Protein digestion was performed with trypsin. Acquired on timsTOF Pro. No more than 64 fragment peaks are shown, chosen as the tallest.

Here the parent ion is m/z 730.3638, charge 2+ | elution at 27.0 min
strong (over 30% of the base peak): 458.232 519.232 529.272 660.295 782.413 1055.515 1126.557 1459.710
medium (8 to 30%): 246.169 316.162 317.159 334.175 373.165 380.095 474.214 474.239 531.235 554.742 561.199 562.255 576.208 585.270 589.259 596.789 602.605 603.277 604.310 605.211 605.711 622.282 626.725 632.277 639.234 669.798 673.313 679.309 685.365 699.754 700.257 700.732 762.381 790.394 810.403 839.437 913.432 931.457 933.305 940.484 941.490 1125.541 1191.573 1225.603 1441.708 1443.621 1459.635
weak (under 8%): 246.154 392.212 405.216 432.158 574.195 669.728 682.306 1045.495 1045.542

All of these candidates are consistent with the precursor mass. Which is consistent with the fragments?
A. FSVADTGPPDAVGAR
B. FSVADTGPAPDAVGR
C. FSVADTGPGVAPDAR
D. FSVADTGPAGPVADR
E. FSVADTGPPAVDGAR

C (FSVADTGPGVAPDAR). Count the b and y ions that match: 10 for A, 9 for B, 13 for C, 9 for D and 10 for E.

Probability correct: 99%
Labelled peaks: 246.154 is y2, 316.162 is b3-18, 334.175 is b3, 405.216 is b4, 458.232 is y4, 529.272 is y5, 603.277 is b6-18, 604.310 is y13-18^2, 660.295 is b7-18, 685.365 is y7, 782.413 is y8, 839.437 is y9, 913.432 is b10-18, 931.457 is b10, 940.484 is y10, 941.490 is y10 isotope, 1055.515 is y11, 1126.557 is y12, 1225.603 is y13, 1459.710 is parent